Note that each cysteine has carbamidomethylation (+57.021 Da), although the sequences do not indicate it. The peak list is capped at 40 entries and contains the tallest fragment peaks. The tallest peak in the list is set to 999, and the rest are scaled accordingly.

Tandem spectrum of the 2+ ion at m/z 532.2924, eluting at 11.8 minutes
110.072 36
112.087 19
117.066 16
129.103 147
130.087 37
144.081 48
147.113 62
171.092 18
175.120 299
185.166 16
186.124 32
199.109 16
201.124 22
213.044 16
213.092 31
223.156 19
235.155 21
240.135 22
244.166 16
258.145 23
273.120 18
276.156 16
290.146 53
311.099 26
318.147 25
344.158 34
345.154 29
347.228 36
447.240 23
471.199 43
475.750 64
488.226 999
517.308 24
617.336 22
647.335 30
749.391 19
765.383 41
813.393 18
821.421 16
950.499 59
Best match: IGKENFVEK (good, 90%)
PTMs: none; Calculated monoisotopic mass: 1062.5710 Da; Intensity explained: 19%; Bond coverage: 5 of 8; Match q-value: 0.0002
Ion assignments:
110.072 36 ?
112.087 19 ?
117.066 16 ?
129.103 147 y1-H2O
130.087 37 y1-NH3
144.081 48 ?
147.113 62 y1
171.092 18 ?
175.120 299 ?
185.166 16 ?
186.124 32 ?
199.109 16 ?
201.124 22 ?
213.044 16 ?
213.092 31 ?
223.156 19 ?
235.155 21 ?
240.135 22 ?
244.166 16 ?
258.145 23 y2-H2O
273.120 18 ?
276.156 16 y2
290.146 53 ?
311.099 26 ?
318.147 25 ?
344.158 34 ?
345.154 29 ?
347.228 36 ?
447.240 23 y7(2+)
471.199 43 ?
475.750 64 y8(2+)
488.226 999 ?
517.308 24 ?
617.336 22 ?
647.335 30 ?
749.391 19 ?
765.383 41 y6
813.393 18 ?
821.421 16 ?
950.499 59 y8

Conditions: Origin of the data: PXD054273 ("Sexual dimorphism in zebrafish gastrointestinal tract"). Material from Danio rerio was analysed. Recorded for this sample: material: gastrointestinal tract. Cleaved with trypsin. These are HCD spectra acquired on Q Exactive HF.